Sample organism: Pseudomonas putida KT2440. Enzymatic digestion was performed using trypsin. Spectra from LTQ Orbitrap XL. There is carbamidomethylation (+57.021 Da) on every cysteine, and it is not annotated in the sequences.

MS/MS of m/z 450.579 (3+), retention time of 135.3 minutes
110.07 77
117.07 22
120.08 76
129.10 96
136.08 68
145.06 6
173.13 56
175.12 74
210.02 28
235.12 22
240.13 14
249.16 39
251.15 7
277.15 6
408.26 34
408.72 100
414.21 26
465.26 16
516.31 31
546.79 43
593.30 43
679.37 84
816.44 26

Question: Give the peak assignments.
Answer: 110.07 H immonium, 117.07 a2, 136.08 Y immonium, 145.06 b2, 175.12 y1, 240.13 b3-H2O, 249.16 internal LY-CO, 251.15 internal LH, 277.15 internal LY, 408.72 y6++, 414.21 internal YLH, 465.26 y7++, 516.31 y4, 546.79 y8++, 679.37 y5, 816.44 y6

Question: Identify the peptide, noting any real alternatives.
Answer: GSLYLHYIVER (prob. 0.95)

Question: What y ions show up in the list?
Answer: y1, y4, y5, y6, y7 and y8.